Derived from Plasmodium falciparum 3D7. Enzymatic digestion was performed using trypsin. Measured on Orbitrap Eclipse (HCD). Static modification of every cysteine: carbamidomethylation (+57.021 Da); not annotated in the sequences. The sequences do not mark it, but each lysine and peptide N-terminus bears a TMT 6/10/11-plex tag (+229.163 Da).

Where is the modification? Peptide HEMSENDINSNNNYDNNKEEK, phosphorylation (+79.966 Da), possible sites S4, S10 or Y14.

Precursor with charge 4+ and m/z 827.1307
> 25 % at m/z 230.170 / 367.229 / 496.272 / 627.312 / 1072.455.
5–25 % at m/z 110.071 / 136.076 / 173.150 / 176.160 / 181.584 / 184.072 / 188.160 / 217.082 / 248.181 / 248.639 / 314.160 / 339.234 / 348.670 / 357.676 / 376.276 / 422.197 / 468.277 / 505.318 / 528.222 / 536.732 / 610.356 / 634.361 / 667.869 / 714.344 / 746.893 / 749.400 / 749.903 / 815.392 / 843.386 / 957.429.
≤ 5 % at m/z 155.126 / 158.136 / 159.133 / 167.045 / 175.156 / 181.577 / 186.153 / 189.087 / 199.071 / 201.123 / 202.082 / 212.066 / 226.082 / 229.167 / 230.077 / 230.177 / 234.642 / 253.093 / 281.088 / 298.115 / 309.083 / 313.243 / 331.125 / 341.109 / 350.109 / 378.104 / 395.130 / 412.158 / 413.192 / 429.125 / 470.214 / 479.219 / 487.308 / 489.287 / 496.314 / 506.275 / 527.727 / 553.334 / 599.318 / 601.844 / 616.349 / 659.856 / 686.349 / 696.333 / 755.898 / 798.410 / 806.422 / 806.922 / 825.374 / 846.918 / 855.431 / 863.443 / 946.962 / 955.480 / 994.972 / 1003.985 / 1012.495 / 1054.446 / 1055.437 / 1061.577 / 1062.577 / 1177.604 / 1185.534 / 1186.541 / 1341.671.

The fragment evidence, y8^2 at 749.400, y9^2 at 806.422 and y10^2 at 863.443, agrees with S10 but not with Y14. Modification at S10 explains b7^2 at 536.732, b4 at 714.344 and b7 at 1072.455; modification at S4 does not. The site turns out to be S10: HEMSENDINS(+79.97)NNNYDNNKEEK.

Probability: 0.99
Peak labels:
- 110.071: imm. H
- 136.076: imm. Y
- 189.087: int. SE-CO
- 199.071: int. SE-H2O
- 202.082: int. ND-CO
- 217.082: int. SE
- 230.077: int. ND
- 230.170: tag ion
- 248.639: b2^2
- 314.160: b3^2
- 331.125: int. SEN
- 339.234: a1
- 348.670: b4-H2O^2
- 357.676: b4^2
- 367.229: b1
- 376.276: y1
- 395.130: int. INS(+79.97)
- 413.192: b5-H2O^2
- 422.197: b5^2
- 468.277: a2
- 470.214: b6-H2O^2
- 479.219: b6^2
- 487.308: y2-H2O
- 496.272: b2
- 496.314: y4^2
- 505.318: y2
- 527.727: b7-H2O^2
- 528.222: b7-NH3^2
- 536.732: b7^2
- 553.334: y5^2
- 599.318: a3
- 601.844: y6-NH3^2
- 610.356: y6^2
- 616.349: y3-H2O
- 627.312: b3
- 634.361: y3
- 667.869: y7^2
- 686.349: a4
- 696.333: b4-H2O
- 714.344: b4
- 749.400: y8^2
- 749.903: y8^2 iso1
- 806.422: y9^2
- 806.922: y9^2 iso1
- 815.392: a5
- 825.374: b5-H2O
- 843.386: b5
- 863.443: y10^2
- 957.429: b6
- 1054.446: b7-H2O
- 1055.437: b7-NH3
- 1072.455: b7
- 1185.534: b8
- 1186.541: b8 iso1